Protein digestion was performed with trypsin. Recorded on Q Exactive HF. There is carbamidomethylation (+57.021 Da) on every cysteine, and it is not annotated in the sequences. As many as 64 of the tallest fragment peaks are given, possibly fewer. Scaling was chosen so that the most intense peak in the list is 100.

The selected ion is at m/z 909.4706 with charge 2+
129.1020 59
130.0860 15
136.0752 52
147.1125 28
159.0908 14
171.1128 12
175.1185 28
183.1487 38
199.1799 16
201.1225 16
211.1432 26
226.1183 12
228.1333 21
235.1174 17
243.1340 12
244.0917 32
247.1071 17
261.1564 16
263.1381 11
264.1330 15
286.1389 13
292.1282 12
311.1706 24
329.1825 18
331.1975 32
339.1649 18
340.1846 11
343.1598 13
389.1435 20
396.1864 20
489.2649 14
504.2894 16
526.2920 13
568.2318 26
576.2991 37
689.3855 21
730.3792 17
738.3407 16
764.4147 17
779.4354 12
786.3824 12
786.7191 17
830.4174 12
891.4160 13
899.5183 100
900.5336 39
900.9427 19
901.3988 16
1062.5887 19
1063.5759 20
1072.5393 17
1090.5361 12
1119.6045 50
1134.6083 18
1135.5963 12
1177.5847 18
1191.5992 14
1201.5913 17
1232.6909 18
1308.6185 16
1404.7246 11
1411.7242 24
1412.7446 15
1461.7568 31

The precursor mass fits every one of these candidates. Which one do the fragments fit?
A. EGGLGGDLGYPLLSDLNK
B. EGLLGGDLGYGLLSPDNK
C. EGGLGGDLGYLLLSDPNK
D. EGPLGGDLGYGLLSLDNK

A, EGGLGGDLGYPLLSDLNK. Matched b and y ions per candidate: 12 for A, 2 for B, 9 for C and 5 for D.

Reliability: 99%
Annotation: y1-H2O (129.1020), y1-NH3 (130.0860), imm(Y) (136.0752), y1 (147.1125), internal-GL (171.1128), internal-PL-CO (183.1487), internal-LS (201.1225), internal-PL (211.1432), internal-LN (228.1333), b3 (244.0917), y2 (261.1564), internal-GDL (286.1389), b4-H2O (339.1649), internal-DLN (343.1598), b5-H2O (396.1864), y4 (489.2649), b7-H2O (568.2318), y5 (576.2991), y6 (689.3855), b9-H2O (738.3407), y8 (899.5183), precursor-NH3(2+) (900.9427), b10-H2O (901.3988), y9 (1062.5887), y10 (1119.6045), y11 (1232.6909), y13 (1404.7246), y14 (1461.7568)